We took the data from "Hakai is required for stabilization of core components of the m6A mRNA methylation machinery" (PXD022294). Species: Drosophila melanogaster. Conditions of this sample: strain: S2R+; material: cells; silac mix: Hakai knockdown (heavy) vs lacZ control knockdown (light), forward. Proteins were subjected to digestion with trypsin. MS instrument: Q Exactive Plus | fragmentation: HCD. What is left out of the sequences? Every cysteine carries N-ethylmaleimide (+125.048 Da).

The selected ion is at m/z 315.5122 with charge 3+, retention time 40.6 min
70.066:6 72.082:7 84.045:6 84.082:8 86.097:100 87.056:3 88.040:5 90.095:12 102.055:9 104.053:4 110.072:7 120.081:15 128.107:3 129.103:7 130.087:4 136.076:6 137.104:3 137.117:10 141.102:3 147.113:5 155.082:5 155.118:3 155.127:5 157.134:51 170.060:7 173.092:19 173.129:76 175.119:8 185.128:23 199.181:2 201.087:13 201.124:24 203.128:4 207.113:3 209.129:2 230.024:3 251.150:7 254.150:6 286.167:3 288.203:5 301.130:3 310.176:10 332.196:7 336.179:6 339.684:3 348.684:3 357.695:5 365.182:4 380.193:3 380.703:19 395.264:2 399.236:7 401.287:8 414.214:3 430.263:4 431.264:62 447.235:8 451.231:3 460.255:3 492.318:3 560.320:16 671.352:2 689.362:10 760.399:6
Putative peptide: ALAELHYK 0.99
PTMs: none
Chemical formula: C44H69N11O12
Calculated monoisotopic mass: 943.5127 Da
Intensity explained: 45%
Bond coverage: 6 of 7
Protein's organism: Drosophila melanogaster
Precursor neutral mass: 943.515 Da
Order not fixed by the main ion series: A1-L2
Labelled peaks: 147.113 (y1), 310.176 (y2), 447.235 (y3), 560.320 (y4), 689.362 (y5), 760.399 (y6), 380.703 (y6²⁺), 185.128 (b2), 129.103 (y1-H2O), 130.087 (y1-NH3), 671.352 (y5-H2O), 336.179 (y5-H2O²⁺), 157.134 (a2), 380.193 (internal ELH), 414.214 (internal LHY), 451.231 (internal AELH), 84.045 (immonium E-H2O), 84.082 (immonium K-NH3), 86.097 (immonium L/I), 102.055 (immonium E), 110.072 (immonium H), 136.076 (immonium Y)